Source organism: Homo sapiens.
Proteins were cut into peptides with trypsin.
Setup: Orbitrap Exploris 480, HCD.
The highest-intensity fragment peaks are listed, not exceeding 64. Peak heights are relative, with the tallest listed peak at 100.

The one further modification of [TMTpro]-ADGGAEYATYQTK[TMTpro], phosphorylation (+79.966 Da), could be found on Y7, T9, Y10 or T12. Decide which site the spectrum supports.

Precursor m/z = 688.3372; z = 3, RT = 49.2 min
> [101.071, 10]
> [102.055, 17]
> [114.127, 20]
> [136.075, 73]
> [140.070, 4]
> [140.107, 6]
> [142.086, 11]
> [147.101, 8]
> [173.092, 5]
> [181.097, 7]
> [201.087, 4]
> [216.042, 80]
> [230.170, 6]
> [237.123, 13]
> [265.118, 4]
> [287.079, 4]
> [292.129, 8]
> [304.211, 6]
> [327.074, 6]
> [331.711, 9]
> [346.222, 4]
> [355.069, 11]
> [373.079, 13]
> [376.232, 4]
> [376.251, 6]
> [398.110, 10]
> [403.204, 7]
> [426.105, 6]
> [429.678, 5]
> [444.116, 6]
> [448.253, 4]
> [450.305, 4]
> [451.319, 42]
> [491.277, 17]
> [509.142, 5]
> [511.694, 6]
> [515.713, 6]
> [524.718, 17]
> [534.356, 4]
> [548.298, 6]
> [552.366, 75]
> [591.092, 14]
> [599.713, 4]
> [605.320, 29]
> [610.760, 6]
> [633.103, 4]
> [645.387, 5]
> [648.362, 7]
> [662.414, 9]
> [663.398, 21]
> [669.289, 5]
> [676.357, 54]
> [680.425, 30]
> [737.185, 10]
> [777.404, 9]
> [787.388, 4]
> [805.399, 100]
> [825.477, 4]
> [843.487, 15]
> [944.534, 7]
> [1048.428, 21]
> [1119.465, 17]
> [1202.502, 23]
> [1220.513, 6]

y5 at 944.534, b7 at 1048.428 and b8 at 1119.465 will fit Y7 but will not fit T9. Putting the modification on Y7 matches y4 at 843.487, b7 at 1048.428 and b8 at 1119.465; putting it on Y10 does not. Agreement with y2 at 552.366, y3 at 680.425 and b7 at 1048.428 is found for Y7 but not for T12. Site: Y7. Peptide: [TMTpro]-ADGGAEY[Phospho]ATYQTK[TMTpro].

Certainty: very high, 99%
Matched peaks:
mz,ion
805.399,b6
216.042,Y(ph) immonium
552.366,y2
136.075,Y immonium
676.357,b5
451.319,y1
680.425,y3
605.320,b4
1202.502,b9-H2O
663.398,y3-NH3
1048.428,b7
491.277,b2
1119.465,b8
102.055,E immonium
843.487,y4
373.079,int. EY[Phospho]
237.123,int. TY-CO
355.069,int. EY[Phospho]-H2O
101.071,Q immonium
777.404,a6
331.711,y3-H2O 2+
662.414,y3-H2O
292.129,int. YQ
648.362,a5
944.534,y5
1220.513,b9
444.116,int. AEY[Phospho]
376.251,b1
548.298,b3
426.105,int. AEY[Phospho]-H2O
173.092,int. AT
201.087,int. AE
534.356,y2-H2O
265.118,int. TY
787.388,b6-H2O
825.477,y4-H2O